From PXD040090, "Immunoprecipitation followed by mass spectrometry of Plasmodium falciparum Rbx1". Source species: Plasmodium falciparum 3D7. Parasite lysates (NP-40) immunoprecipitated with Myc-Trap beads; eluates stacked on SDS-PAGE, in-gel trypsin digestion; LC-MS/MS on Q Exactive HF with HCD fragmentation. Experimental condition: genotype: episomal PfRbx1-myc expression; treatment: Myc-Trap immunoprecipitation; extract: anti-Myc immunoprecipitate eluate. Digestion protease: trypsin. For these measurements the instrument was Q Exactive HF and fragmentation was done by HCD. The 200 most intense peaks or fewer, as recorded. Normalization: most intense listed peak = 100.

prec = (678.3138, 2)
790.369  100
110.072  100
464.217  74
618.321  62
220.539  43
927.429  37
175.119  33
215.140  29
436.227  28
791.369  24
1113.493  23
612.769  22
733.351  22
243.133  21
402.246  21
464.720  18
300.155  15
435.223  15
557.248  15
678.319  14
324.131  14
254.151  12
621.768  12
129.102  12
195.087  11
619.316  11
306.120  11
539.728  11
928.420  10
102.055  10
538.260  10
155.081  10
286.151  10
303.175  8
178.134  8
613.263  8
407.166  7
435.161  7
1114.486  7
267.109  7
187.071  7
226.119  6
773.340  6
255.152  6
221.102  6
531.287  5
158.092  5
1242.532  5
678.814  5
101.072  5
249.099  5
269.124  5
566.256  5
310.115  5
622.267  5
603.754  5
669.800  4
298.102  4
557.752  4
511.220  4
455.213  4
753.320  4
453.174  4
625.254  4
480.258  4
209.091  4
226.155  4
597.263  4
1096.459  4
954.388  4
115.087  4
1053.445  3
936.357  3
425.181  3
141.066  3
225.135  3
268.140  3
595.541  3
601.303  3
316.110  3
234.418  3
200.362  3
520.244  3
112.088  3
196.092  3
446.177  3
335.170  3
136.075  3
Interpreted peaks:
175.119: y1
303.175: y2
402.246: y3
531.287: y4
618.321: y5
733.351: y6
790.369: y7
927.429: y8
464.217: y8++
1113.493: y10
557.248: y10++
1242.532: y11
621.768: y11++
243.133: b2
300.155: b3
566.256: b5
954.388: b9
1053.445: b10
158.092: y1-NH3
286.151: y2-NH3
773.340: y7-NH3
455.213: y8-H2O++
1096.459: y10-NH3
612.769: y11-H2O++
613.263: y11-NH3++
215.140: a2
538.260: a5
669.800: p-NH3++
187.071: internal EG
195.087: internal HG
249.099: internal EH-H2O
267.109: internal EH
306.120: internal GEH-H2O
310.115: internal HGD
324.131: internal GEH
453.174: internal EGEH
101.072: Imm-Q
102.055: Imm-E
110.072: Imm-H
112.088: Imm-R-NH3
196.092: internal HG 13C
464.720: y8++ 13C
557.752: y10++ 13C
622.267: y11++ 13C
791.369: y7 13C
1114.486: y10 13C
Ranked matches:
1. IEGEHGDSEVQR 99%
Mods: none | Calculated monoisotopic mass: 1354.6113 Da | Error: +1.3 ppm | Explained intensity: 73% | Bonds covered: 11 of 11 | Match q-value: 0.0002 | Source protein: 26S protease regulatory subunit 8, putative (PF3D7_1248900, Q8I4U5) | Protein positions: 289-300 | Species: Plasmodium falciparum | Order not fixed by the main ion series: none